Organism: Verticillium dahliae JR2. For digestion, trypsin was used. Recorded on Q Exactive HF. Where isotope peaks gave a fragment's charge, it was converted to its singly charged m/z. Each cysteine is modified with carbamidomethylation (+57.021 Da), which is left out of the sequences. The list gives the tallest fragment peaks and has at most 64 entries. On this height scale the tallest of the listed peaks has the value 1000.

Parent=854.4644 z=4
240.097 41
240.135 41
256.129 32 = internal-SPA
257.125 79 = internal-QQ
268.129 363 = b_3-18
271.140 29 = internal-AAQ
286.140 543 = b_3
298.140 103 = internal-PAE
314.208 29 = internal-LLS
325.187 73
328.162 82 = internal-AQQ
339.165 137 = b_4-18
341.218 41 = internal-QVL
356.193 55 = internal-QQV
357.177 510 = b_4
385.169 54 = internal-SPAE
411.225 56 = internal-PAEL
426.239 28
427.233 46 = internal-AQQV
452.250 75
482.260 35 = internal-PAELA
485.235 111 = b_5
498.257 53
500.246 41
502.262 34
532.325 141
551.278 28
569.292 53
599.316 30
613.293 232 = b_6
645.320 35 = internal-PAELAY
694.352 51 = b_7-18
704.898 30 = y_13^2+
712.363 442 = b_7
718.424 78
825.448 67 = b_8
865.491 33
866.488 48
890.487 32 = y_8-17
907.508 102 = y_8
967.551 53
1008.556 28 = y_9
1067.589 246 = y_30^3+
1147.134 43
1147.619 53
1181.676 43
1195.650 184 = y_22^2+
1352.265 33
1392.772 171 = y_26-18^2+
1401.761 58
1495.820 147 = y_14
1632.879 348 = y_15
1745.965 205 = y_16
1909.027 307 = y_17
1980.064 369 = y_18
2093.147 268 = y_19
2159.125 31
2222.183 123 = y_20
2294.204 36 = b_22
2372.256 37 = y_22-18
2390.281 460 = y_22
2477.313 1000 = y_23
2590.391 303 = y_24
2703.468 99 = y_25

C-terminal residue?
R = arginine.

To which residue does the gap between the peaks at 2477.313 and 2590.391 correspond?
It works out to 113.078, which fits leucine or isoleucine (L/I) (residue mass 113.084).

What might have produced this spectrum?
(ac)-ATAAQQVLLSPAELAYLHSSLSLTPPIRPDGR (99%)

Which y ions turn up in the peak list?
y8, y9, y13, y14, y15, y16, y17, y18, y19, y20, y22, y23, y24, y25 and y30.

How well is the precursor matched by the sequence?
Theoretical m/z = 854.4650, thus error = -0.6 ppm.

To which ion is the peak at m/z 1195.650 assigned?
For m/z 1195.650, the assignment is y_22^2+: the last 22 residues (PAELAYLHSSLSLTPPIRPDGR), charge 2+.